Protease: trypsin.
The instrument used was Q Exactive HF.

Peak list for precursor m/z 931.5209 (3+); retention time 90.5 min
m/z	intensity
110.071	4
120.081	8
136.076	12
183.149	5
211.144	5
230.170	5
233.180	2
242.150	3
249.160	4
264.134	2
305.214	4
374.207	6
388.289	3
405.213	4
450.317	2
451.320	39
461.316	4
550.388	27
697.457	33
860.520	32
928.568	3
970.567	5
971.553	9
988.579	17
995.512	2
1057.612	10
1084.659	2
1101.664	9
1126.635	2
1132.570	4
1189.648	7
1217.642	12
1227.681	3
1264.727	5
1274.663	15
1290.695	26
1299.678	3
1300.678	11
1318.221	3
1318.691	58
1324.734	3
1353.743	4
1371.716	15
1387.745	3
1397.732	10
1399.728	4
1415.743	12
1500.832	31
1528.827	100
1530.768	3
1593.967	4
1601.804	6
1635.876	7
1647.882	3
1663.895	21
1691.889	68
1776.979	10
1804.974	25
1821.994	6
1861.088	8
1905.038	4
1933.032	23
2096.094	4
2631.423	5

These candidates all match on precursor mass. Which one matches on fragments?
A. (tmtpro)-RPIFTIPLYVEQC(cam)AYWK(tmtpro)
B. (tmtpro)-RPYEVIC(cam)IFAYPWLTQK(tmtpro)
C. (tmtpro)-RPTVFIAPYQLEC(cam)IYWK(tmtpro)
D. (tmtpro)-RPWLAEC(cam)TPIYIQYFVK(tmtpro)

Which one? D, (tmtpro)-RPWLAEC(cam)TPIYIQYFVK(tmtpro). The b and y ions that match come to 2 for A, 2 for B, 2 for C and 18 for D.

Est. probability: 99%
Annotated peaks: 120.081 is imm. F; 136.076 is imm. Y; 183.149 is int. PI-CO; 211.144 is int. PI; 242.150 is int. IQ; 305.214 is cleaved tag; 374.207 is int. PIY; 405.213 is int. YIQ; 451.320 is y1+; 461.316 is b1+; 550.388 is y2+; 697.457 is y3+; 860.520 is y4+; 928.568 is b5+; 971.553 is y5-NH3+; 988.579 is y5+; 1057.612 is b6+; 1101.664 is y6+; 1189.648 is a7+; 1217.642 is b7+; 1264.727 is y7+; 1290.695 is a8+; 1300.678 is b8-H2O+; 1318.691 is b8+; 1387.745 is a9+; 1397.732 is b9-H2O+; 1415.743 is b9+; 1500.832 is a10+; 1528.827 is b10+; 1663.895 is a11+; 1691.889 is b11+; 1776.979 is a12+; 1804.974 is b12+; 1905.038 is a13+; 1933.032 is b13+; 2096.094 is b14+